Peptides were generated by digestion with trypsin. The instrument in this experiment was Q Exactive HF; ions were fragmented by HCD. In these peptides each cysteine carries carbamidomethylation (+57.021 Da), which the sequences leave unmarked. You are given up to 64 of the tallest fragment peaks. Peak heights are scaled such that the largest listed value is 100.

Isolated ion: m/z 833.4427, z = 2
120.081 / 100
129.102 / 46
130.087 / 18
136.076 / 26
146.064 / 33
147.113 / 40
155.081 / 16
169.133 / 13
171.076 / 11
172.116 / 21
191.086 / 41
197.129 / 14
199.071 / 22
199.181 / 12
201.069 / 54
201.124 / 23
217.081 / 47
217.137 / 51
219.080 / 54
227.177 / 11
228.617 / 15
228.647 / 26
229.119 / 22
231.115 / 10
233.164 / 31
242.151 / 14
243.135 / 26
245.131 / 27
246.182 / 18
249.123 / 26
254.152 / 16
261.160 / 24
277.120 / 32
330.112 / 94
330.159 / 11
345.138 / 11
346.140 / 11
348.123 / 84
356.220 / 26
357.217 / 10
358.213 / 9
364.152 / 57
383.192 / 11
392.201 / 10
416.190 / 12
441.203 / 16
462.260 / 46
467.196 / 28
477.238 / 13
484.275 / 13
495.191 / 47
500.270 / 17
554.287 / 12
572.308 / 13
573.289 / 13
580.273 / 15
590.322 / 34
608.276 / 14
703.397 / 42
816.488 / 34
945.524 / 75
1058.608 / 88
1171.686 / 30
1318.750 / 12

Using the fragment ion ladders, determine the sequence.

The precursor ion (m/z 833.4427, charge 2+) has a neutral mass of 1664.871 Da.

Reading the y ions from the C-terminus, with water plus a proton (19.018) as the start:
y1 147.113: +128.095 = K
y2 246.182: +99.069 = V
y4 462.260: +216.078 = possibly D + T, or E + S
y5 590.322: +128.062 = Q
y6 703.397: +113.075 = L/I
y7 816.488: +113.091 = L/I
y8 945.524: +129.036 = E
y9 1058.608: +113.084 = L/I
y10 1171.686: +113.078 = L/I
y11 1318.750: +147.064 = F
Last y -> MH+ (whole peptide): 347.13 = residues left unassigned

The b series goes from the N-terminus, and its starting value is a proton (1.007):
b2 219.080: +218.073 = possibly A + M(+15.99), or M + S
b3 348.123: +129.043 = E
b4 495.191: +147.068 = F
b5 608.276: +113.085 = L/I

These steps get as far as [218.073]EFLLELLQ[216.078]VK, leaving the gaps open. Each L may be isoleucine.

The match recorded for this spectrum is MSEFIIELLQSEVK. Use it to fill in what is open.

Gap 218.073 -> MS (218.073)
Gap 216.078 -> SE (216.075)
Its calculated mass is 1664.870 Da, and the precursor gives 1664.871.

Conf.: 99%
Peaks accounted for: 120.081 [imm. F] | 129.102 [y1-H2O] | 130.087 [y1-NH3] | 147.113 [y1] | 191.086 [a2] | 199.071 [SE-H2O internal] | 199.181 [II-CO internal] | 201.069 [b2-H2O] | 201.124 [EV-CO internal] | 217.081 [SE internal] | 219.080 [b2] | 227.177 [II internal] | 229.119 [EV internal] | 233.164 [FI-CO internal] | 242.151 [LQ internal] | 243.135 [IE internal] | 246.182 [y2] | 249.123 [EF-CO internal] | 261.160 [FI internal] | 277.120 [EF internal] | 330.112 [b3-H2O] | 345.138 [QSE internal] | 346.140 [SEF-H2O internal] | 348.123 [b3] | 356.220 [IIE internal] | 357.217 [y3-H2O] | 364.152 [SEF internal] | 462.260 [y4] | 467.196 [a4] | 477.238 [SEFI internal] | 484.275 [ELLQ internal] | 495.191 [b4] | 572.308 [y5-H2O] | 573.289 [y5-NH3] | 590.322 [y5] | 608.276 [b5] | 703.397 [y6] | 816.488 [y7] | 945.524 [y8] | 1058.608 [y9] | 1171.686 [y10] | 1318.750 [y11]